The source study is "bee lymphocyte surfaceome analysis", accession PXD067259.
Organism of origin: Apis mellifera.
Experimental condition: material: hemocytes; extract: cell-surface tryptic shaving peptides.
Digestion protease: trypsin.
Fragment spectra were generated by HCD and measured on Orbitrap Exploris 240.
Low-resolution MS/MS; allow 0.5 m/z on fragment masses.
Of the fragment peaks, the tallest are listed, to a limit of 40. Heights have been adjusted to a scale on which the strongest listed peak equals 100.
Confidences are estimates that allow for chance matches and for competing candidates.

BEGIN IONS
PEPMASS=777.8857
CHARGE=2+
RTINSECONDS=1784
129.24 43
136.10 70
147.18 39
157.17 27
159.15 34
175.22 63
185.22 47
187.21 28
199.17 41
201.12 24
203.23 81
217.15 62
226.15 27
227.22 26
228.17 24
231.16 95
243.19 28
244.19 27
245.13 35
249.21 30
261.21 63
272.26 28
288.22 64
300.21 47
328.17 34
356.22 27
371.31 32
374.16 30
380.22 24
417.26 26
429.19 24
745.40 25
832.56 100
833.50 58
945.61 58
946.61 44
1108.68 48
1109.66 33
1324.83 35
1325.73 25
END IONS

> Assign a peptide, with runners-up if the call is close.
TESEYLSNTIEIR (99%)

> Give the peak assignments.
832.56 y7, 231.16 b2, 203.23 a2, 136.10 Y immonium, 288.22 y2, 175.22 y1, 945.61 y8, 833.50 y7 M+1, 1108.68 y9, 300.21 b3-18, 946.61 y8 M+1, 1324.83 y11, 1109.66 y9 M+1, 157.17 y1-18, 417.26 y3, 1325.73 y11 M+1, 745.40 y6, 429.19 b4-18

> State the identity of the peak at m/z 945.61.
What appears at m/z 945.61 is y8, namely the last 8 residues (LSNTIEIR), charge 1+.